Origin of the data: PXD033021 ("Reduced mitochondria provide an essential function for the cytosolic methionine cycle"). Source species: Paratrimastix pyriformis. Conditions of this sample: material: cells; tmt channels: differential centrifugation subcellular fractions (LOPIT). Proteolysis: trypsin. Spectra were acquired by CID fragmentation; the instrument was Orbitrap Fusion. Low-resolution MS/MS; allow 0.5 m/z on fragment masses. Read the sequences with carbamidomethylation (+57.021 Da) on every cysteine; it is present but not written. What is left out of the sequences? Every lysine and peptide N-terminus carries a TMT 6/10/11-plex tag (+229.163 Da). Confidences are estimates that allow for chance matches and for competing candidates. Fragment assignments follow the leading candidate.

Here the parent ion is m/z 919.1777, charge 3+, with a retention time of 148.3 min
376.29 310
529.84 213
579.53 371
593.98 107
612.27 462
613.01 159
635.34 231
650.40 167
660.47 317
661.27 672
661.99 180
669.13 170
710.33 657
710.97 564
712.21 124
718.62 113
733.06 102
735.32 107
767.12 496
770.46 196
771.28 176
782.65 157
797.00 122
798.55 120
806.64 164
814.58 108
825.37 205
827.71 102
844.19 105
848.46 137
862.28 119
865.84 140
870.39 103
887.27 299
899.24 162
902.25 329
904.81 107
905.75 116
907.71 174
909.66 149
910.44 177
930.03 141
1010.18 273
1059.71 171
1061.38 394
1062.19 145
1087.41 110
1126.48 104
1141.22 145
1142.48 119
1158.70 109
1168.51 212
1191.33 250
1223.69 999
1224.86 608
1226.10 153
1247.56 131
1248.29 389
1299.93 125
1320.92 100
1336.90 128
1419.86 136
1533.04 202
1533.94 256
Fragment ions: 376.29 y1; 635.34 y4; 848.46 y6; 1126.48 y8; 1223.69 y9; 1336.90 y10; 669.13 y10(2+); 718.62 y11(2+); 899.24 y14(2+); 612.27 b4; 579.53 b9(2+); 1320.92 b10; 661.27 b10(2+); 1419.86 b11; 710.33 b11(2+); 1533.04 b12; 767.12 b12(2+); 1061.38 b17(2+); 806.64 b13-H2O(2+); 1224.86 y9 13C
Sequence: APLTSYPVVYVLPMM[+15.9949]NVSATK
Posterior probability: 65%
Next best: APLTSYPVVYVLPM[+15.9949]MNVSATK - 35%
From protein: leucine--tRNA ligase (PAPYR_1880, A0ABQ8URH5)
Position in protein: 398-418